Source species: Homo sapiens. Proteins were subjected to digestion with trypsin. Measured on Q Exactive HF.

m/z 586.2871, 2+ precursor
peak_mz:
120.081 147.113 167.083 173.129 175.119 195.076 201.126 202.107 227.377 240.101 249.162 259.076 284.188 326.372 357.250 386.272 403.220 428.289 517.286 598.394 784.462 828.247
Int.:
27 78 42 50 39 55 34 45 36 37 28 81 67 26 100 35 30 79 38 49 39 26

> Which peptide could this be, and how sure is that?
[Gln->pyro-Glu]-QM[Oxidation]EGEGIAPIK, probability 99%

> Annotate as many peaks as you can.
{"y1": 147.11, "y3": 357.25, "y4": 428.29, "y6": 598.39, "y8": 784.46, "b2": 259.08, "b2-CH4SO": 195.08}

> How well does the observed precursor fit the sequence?
That is an error of +0.5 ppm, since the calculated m/z is 586.2868.

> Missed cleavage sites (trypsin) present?
No site was missed.

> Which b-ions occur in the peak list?
b2.